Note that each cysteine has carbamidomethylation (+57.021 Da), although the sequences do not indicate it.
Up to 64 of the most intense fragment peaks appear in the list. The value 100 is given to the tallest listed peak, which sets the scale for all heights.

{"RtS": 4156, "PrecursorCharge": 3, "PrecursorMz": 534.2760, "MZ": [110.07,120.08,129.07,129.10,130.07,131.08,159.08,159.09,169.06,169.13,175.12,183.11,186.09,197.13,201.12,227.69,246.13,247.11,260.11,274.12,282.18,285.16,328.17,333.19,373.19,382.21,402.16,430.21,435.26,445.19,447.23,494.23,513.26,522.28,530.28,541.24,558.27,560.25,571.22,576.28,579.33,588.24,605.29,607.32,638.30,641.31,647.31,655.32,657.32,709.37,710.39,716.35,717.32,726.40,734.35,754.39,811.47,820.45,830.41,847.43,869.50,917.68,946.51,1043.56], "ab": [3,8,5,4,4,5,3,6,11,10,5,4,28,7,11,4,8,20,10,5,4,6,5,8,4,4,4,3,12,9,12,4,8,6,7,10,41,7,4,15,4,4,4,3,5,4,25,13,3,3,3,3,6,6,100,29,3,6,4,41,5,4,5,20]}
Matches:
1) GQVCLPVISAENWK, confident, 99%
PTMs: only the fixed ones
Formula: C71H113N19O21S
Precursor error: -1.1 ppm
Measured neutral mass: 1599.806 Da
Order taken from the database: G1-Q2, W13-K14
Peak identities: y2 +WK 333.19; y3 +N 447.23; y4 +E 576.28; y5 +A 647.31; y6 +S 734.35; y7 +I 847.43; y8 +V 946.51; y9 +P 1043.56; y9++ 522.28; b2 +GQ 186.09; b3 +V 285.16; b4 +C 445.19; b5 +L 558.27; b6 +P 655.32; b7 +V 754.39; y1-H2O 129.10; y6-NH3 717.32; y7-NH3 830.41; b2-NH3 169.06; b5-NH3 541.24; b6-NH3 638.30; a5 530.28; a7 726.40; SA-CO internal 131.08; SA internal 159.08; PV-CO internal 169.13; IS-H2O internal 183.11; PV internal 197.13; IS internal 201.12; CL-CO internal 246.13; VC internal 260.11; CL internal 274.12; VCL internal 373.19; SAEN internal 402.16; imm W 159.09

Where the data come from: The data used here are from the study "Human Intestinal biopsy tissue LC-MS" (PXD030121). Sample species: Homo sapiens. Sample details: material: colon biopsy tissue; clinical group: severe ulcerative colitis; treatment: none (no infliximab history). Protease used: trypsin. Note that the data were acquired on Orbitrap Exploris 480 with HCD fragmentation.